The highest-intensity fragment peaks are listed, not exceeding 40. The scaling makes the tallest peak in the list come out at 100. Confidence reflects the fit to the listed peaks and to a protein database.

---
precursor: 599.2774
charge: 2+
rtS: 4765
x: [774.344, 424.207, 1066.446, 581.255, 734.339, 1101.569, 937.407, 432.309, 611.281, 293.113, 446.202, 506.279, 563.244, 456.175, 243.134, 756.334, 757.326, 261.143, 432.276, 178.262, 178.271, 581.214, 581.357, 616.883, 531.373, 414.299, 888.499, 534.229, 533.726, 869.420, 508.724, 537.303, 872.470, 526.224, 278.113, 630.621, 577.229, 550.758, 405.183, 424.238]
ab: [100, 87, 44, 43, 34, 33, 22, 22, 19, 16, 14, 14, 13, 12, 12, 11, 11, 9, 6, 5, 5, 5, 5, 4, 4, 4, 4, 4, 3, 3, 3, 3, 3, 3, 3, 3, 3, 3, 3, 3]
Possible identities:
1) NYSVFYYEI, 99%
Chemical formula: C59H76N10O17; Monoisotopic mass: 1196.5390 Da; Precursor error: +1.0 ppm; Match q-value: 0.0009; From protein: 14-3-3 protein gamma (YWHAG, P61981); Location: 178-186; Order not shown by the fragments: N1-Y2, S3-V4
Annotation:
  261.14 y2
  424.21 y3
  734.34 y5
  278.11 b2
  611.28 b5
  774.34 b6
  937.41 b7
  1066.45 b8
  243.13 y2-18
  446.20 b4-18
  756.33 b6-18
  293.11 internal YE
  456.18 internal YYE

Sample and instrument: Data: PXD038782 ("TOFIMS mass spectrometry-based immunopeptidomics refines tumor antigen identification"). The sample was taken from Homo sapiens. Experimental condition: extract: HLA ligand immunoaffinity purification; method: Orbitrap Fusion Lumos DDA. The analysis was done without digesting the sample with a protease. Fragmentation used: CID.